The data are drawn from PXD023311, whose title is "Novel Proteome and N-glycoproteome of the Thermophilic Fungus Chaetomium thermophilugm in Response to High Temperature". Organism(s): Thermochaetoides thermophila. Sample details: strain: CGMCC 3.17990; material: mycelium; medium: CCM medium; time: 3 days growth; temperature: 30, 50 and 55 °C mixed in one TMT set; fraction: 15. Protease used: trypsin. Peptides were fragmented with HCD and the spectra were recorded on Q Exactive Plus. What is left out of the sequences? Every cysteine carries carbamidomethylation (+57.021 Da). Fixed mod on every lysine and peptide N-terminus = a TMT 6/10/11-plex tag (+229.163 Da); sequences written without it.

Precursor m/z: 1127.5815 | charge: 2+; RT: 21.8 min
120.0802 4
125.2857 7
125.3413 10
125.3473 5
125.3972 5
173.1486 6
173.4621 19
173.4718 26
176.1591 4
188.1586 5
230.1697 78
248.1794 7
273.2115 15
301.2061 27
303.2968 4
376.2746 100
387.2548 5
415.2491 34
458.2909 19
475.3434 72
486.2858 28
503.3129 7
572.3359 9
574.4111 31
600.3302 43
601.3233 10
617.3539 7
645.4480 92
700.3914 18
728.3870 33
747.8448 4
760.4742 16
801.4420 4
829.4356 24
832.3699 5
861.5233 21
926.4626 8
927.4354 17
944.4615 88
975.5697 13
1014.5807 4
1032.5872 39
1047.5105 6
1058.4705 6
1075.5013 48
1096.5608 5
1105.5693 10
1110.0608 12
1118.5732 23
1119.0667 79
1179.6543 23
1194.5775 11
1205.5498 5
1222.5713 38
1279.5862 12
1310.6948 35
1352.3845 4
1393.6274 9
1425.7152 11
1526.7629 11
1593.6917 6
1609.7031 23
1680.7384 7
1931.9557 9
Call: ANANQTDMFGNTDAVVK
Confidence: 99%
Matched intensity: 87%
Organism: Chaetomium thermophilum
Observed mass: 2253.148 Da
Fragment annotation:
- y1, 376.2746
- y2, 475.3434
- y3, 574.4111
- y4, 645.4480
- y5, 760.4742
- y6, 861.5233
- y7, 975.5697
- y8, 1032.5872
- y9, 1179.6543
- y10, 1310.6948
- y11, 1425.7152
- y12, 1526.7629
- b1, 301.2061
- b2, 415.2491
- b3, 486.2858
- b4, 600.3302
- b5, 728.3870
- b6, 829.4356
- b7, 944.4615
- b8, 1075.5013
- b9, 1222.5713
- b10, 1279.5862
- b11, 1393.6274
- b13, 1609.7031
- b14, 1680.7384
- y8-H2O, 1014.5807
- b7-NH3, 927.4354
- b8-NH3, 1058.4705
- b9-NH3, 1205.5498
- a1, 273.2115
- a2, 387.2548
- a3, 458.2909
- a4, 572.3359
- a5, 700.3914
- a6, 801.4420
- a8, 1047.5105
- a9, 1194.5775
- p-H2O^2, 1118.5732
- p-NH3^2, 1119.0667
- Imm-F, 120.0802
- intact tag, 230.1697